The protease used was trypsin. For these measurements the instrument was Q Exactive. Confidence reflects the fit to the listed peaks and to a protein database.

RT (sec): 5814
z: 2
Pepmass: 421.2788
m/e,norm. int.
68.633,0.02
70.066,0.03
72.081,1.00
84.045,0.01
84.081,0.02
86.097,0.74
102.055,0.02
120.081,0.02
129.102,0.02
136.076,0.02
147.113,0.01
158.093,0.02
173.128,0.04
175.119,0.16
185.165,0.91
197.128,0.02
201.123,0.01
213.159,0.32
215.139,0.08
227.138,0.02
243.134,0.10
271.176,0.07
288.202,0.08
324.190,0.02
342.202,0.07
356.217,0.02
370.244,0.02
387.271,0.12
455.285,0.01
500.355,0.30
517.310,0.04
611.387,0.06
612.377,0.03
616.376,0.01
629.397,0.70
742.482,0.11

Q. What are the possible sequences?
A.
1. VLELVLR | 98%

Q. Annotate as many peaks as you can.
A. 72.081 -> immonium V, 185.165 -> a2, 86.097 -> immonium L/I, 629.397 -> y5, 213.159 -> b2, 500.355 -> y4, 175.119 -> y1, 387.271 -> y3, 742.482 -> y6, 243.134 -> internal LE, 288.202 -> y2, 215.139 -> internal LE-CO, 342.202 -> b3, 271.176 -> y2-NH3, 611.387 -> y5-H2O, 324.190 -> b3-H2O, 158.093 -> y1-NH3, 370.244 -> y3-NH3, 356.217 -> internal LEL, 102.055 -> immonium E, 455.285 -> b4, 84.045 -> immonium E-H2O

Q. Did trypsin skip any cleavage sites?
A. The peptide contains none.

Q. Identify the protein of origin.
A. Protocadherin alpha-C2 (PCDHAC2, Q9Y5I4, Homo sapiens), residues 206 to 212; the same sequence is also encoded elsewhere (other genes: 3).